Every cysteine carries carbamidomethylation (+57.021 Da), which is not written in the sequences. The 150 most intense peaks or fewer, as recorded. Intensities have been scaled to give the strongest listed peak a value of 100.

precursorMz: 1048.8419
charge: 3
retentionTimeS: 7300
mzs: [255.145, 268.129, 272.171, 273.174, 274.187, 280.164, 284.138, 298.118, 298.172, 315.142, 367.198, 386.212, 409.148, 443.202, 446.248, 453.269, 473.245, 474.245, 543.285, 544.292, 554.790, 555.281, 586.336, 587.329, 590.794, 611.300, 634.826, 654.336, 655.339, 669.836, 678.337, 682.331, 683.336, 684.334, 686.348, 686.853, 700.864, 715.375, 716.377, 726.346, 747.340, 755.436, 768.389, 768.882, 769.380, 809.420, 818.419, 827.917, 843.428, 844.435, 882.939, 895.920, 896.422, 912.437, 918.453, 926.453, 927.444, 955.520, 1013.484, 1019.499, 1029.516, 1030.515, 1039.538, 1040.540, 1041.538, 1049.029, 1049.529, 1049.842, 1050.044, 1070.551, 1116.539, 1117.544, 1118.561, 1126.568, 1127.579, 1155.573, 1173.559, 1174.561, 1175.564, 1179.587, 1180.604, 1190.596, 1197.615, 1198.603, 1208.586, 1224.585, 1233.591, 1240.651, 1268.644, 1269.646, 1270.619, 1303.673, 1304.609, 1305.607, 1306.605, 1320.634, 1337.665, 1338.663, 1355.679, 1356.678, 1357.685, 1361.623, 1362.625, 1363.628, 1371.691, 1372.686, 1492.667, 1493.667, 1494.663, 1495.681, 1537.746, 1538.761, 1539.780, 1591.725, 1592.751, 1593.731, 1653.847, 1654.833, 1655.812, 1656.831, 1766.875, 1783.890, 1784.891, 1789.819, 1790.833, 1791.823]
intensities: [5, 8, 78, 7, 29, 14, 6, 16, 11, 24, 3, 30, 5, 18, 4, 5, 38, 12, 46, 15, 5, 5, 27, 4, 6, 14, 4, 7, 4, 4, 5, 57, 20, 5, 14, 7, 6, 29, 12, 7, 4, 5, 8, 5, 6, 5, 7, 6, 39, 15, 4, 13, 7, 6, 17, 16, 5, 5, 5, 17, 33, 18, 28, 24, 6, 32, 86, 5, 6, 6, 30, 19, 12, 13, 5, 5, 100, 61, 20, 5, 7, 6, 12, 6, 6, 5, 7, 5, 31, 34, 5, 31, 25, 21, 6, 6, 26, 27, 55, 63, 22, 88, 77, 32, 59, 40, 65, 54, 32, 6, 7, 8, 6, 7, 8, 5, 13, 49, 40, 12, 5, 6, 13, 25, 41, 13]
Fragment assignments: y2+ +PR 272.171 | y3+ +N 386.212 | y4+ +S 473.245 | y5+ +L 586.336 | y6+ +E 715.375 | y7+ +Q 843.428 | y8+ +W 1029.516 | y9+ +S 1116.539 | y10+ +G 1173.559 | y11+ +M 1304.609 | y12+ +G 1361.623 | y13+ +M 1492.667 | y14+ +V 1591.725 | y16+ +PT 1789.819 | b6+ 611.300 | b7+ +A 682.331 | b9+ +PF 926.453 | b10+ +I 1039.538 | b11+ +S 1126.568 | b12+ +A 1197.615 | b13+ +A 1268.644 | b13++ 634.826 | b14+ +S 1355.679 | b14++ 678.337 | b18+ 1783.890 | y2-NH3+ 255.145 | b11-H2O++ 554.790 | b12-H2O+ 1179.587 | b14-H2O+ 1337.665 | b16-H2O++ 768.389 | a7+ 654.336 | a13+ 1240.651 | internal-WQ 315.142 | y2+ 13C 273.174 | y4+ 13C 474.245 | a7+ 13C 655.339 | b7+ 13C 683.336 | b7+ 13C2 684.334 | y6+ 13C 716.377 | y7+ 13C 844.435 | y8+ 13C 1030.515 | b10+ 13C 1040.540 | b10+ 13C2 1041.538 | y9+ 13C 1117.544 | b11+ 13C 1127.579 | y10+ 13C 1174.561 | y10+ 13C2 1175.564 | b13+ 13C 1269.646 | y11+ 13C 1305.607 | y11+ 13C2 1306.605 | b14-H2O+ 13C 1338.663 | b14+ 13C 1356.678 | b14+ 13C2 1357.685 | y12+ 13C 1362.625 | y12+ 13C2 1363.628 | y13+ 13C 1493.667 | y13+ 13C2 1494.663 | b18+ 13C 1784.891 | y16+ 13C 1790.833 | y16+ 13C2 1791.823
Likeliest peptide: ISAAMHAPFISAASPTVMGMGSWQELSNPR
Estimated probability: 0.99
Modified residues: none; Calculated mass: 3143.4991 Da; Backbone bonds with an ion: 21 of 29; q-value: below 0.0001; Species: Pseudomonas aeruginosa; Stretches of unproven order: I1-H6, P8-F9, P15-T16, P29-R30

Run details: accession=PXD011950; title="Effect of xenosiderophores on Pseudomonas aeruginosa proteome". Sample source (organism): Pseudomonas aeruginosa PAO1. Digestion enzyme: trypsin. The mass spectrometer used for acquisition was Q Exactive.